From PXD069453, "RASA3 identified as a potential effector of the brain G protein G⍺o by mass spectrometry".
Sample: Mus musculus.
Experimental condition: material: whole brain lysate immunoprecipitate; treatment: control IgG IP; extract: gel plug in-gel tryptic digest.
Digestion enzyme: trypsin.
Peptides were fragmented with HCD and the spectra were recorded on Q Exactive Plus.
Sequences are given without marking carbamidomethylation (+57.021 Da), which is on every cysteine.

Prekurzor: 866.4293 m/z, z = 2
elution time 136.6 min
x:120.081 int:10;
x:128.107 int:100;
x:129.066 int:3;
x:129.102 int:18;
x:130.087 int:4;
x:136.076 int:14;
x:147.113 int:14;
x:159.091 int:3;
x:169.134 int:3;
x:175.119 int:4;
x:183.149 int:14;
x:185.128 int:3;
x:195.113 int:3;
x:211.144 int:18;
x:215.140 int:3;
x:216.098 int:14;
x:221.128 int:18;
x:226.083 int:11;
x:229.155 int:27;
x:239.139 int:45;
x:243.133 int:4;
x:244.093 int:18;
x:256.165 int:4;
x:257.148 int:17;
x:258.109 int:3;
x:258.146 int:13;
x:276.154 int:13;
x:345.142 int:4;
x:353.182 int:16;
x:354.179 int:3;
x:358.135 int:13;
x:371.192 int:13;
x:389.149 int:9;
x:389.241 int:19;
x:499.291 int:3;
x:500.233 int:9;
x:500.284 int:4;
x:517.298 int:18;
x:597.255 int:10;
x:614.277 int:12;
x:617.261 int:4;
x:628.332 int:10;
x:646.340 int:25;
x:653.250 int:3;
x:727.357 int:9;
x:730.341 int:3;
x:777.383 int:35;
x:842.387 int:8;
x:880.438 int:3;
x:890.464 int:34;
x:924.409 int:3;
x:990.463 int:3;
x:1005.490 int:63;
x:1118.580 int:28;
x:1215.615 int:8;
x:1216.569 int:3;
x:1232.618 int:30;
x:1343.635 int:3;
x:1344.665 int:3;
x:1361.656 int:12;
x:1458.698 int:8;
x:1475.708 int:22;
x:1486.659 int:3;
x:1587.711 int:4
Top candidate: [Acetyl]-LTNENLDLMEQLEK
Estimated probability: 0.85
PTMs: acetylation on the N-terminus
Molecular formula: C73H122N18O28S
Intensity explained: 83%
Backbone bonds with an ion: 12 of 13
Protein: Unconventional myosin-Va (Myo5a, D3Z4J3)
Location: 1408-1421
Species: Mus musculus
Residues the ladder does not order: L1-T2
Interpreted peaks:
ion	m/z
y1	147.113
y2	276.154
y3	389.241
y4	517.298
y5	646.340
y6	777.383
y7	890.464
y8	1005.490
y9	1118.580
y10	1232.618
y11	1361.656
y12	1475.708
b2	257.148
b3	371.192
b4	500.233
b5	614.277
b6	727.357
b7	842.387
b11	1343.635
y1-H2O	129.102
y1-NH3	130.087
y2-H2O	258.146
y4-H2O	499.291
y5-H2O	628.332
y12-NH3	1458.698
b2-H2O	239.139
b3-H2O	353.182
b5-NH3	597.255
a1	128.107
a2	229.155
int LE-CO	215.140
int TN	216.098
int NE-H2O	226.083
int LE	243.133
int NE	244.093
int EQ	258.109
int TNE	345.142
int NEN	358.135
int MEQ	389.149